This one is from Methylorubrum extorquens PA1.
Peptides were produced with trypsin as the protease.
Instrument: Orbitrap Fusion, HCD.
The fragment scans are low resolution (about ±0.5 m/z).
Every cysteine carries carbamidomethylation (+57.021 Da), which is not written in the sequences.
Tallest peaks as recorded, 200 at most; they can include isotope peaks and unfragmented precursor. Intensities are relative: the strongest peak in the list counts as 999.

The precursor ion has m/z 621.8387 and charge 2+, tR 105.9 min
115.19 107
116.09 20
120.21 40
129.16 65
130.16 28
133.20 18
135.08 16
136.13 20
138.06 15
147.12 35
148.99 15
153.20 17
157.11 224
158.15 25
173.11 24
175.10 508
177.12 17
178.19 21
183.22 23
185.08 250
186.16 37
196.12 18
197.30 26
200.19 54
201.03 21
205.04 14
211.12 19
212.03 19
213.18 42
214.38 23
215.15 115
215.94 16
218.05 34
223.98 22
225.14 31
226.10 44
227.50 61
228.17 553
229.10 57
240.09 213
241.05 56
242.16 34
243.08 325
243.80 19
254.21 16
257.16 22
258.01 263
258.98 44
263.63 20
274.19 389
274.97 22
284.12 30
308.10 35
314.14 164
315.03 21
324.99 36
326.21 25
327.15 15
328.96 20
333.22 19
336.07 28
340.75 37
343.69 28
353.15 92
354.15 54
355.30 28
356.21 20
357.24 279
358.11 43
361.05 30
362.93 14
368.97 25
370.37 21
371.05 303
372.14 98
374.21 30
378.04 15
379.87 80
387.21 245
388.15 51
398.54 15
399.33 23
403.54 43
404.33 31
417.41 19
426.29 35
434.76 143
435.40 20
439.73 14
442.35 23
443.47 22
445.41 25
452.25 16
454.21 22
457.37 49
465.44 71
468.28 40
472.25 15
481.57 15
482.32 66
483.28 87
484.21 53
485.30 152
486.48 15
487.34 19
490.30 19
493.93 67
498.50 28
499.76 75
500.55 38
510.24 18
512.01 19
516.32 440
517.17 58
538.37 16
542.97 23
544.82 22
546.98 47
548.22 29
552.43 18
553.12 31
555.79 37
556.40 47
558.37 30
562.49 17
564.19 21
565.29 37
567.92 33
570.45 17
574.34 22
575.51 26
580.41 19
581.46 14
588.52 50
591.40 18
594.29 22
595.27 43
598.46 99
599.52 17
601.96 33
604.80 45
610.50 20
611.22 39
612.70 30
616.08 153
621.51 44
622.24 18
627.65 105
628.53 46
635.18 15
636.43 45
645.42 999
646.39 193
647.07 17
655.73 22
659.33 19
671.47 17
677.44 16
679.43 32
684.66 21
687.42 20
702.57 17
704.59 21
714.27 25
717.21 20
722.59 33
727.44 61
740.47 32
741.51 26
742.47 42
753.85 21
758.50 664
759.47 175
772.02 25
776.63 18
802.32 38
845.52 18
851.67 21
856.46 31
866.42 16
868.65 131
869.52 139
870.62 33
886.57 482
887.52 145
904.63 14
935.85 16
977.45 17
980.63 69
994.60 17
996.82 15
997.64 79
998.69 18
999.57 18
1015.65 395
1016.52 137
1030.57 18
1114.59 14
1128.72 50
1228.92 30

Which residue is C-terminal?
R = arginine.

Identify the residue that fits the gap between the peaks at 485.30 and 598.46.
Observed 113.16, residue mass 113.08, matched to leucine or isoleucine (L/I).

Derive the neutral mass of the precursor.
In daltons, 1241.663, from (m/z − 1.00728) × 2.

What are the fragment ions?
175.10: y1, 274.19: y2, 387.21: y3, 516.32: y4, 645.42: y5, 758.50: y6, 379.87: y6^2, 886.57: y7, 1015.65: y8, 1128.72: y9, 115.19: b1, 228.17: b2, 357.24: b3, 485.30: b4, 598.46: b5, 727.44: b6, 856.46: b7, 157.11: y1-H2O, 740.47: y6-H2O, 869.52: y7-NH3, 434.76: y7-H2O^2, 997.64: y8-H2O, 468.28: b4-NH3, 200.19: a2, 457.37: a4, 358.11: b3 13C, 388.15: y3 13C, 486.48: b4 13C, 517.17: y4 13C, 599.52: b5 13C, 646.39: y5 13C, 759.47: y6 13C, 870.62: y7-NH3 13C, 887.52: y7 13C, 998.69: y8-H2O 13C, 1016.52: y8 13C

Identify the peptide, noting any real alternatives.
  (carb)-ALEQLEEIVR (probable, 90%)

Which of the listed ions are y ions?
y1, y2, y3, y4, y5, y6, y7, y8 and y9.